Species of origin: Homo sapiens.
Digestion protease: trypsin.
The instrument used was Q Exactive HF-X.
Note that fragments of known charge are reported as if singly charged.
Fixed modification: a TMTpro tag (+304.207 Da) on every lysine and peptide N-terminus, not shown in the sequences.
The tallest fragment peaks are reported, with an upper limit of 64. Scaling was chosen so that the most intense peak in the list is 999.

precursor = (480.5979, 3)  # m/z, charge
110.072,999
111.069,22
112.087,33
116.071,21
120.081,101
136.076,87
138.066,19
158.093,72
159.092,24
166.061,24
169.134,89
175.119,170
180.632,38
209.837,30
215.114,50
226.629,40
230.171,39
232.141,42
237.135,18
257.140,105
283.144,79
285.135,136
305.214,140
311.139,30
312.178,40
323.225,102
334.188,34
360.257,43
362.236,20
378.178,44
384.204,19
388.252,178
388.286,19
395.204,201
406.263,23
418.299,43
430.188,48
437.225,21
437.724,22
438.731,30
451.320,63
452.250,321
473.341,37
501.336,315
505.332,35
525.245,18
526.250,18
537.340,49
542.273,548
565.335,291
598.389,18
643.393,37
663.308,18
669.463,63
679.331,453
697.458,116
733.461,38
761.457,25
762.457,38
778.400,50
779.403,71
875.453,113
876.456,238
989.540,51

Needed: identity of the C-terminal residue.
R, that is, arginine.

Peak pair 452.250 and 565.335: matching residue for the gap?
Observed 113.085, residue mass 113.084, matched to leucine or isoleucine (L/I).

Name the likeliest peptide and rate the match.
M[Oxidation]LPVHFYGR, probability 0.99

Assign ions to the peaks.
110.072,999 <imm(H)>
111.069,22 <unknown>
112.087,33 <imm(R-NH3)>
116.071,21 <unknown>
120.081,101 <imm(F)>
136.076,87 <imm(Y)>
138.066,19 <unknown>
158.093,72 <y1-NH3>
159.092,24 <unknown>
166.061,24 <unknown>
169.134,89 <unknown>
175.119,170 <y1>
180.632,38 <unknown>
209.837,30 <unknown>
215.114,50 <y2-NH3>
226.629,40 <unknown>
230.171,39 <unknown>
232.141,42 <y2>
237.135,18 <internal VH>
257.140,105 <internal HF-CO>
283.144,79 <internal FY-CO>
285.135,136 <internal HF>
305.214,140 <tag ion>
311.139,30 <internal FY>
312.178,40 <unknown>
323.225,102 <unknown>
334.188,34 <internal PVH>
360.257,43 <unknown>
362.236,20 <unknown>
378.178,44 <y3-NH3>
384.204,19 <internal VHF>
388.252,178 <unknown>
388.286,19 <unknown>
395.204,201 <y3>
406.263,23 <unknown>
418.299,43 <unknown>
430.188,48 <unknown>
437.225,21 <unknown>
437.724,22 <unknown>
438.731,30 <unknown>
451.320,63 <unknown>
452.250,321 <b1>
473.341,37 <unknown>
501.336,315 <b2-CH4SO>
505.332,35 <unknown>
525.245,18 <y4-NH3>
526.250,18 <unknown>
537.340,49 <a2>
542.273,548 <y4>
565.335,291 <b2>
598.389,18 <b3-CH4SO>
643.393,37 <unknown>
663.308,18 <unknown>
669.463,63 <unknown>
679.331,453 <y5>
697.458,116 <b4-CH4SO>
733.461,38 <a4>
761.457,25 <b4>
762.457,38 <unknown>
778.400,50 <y6>
779.403,71 <unknown>
875.453,113 <y7>
876.456,238 <unknown>
989.540,51 <unknown>

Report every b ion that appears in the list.
b1, b2 and b4.

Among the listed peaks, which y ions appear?
y1, y2, y3, y4, y5, y6 and y7.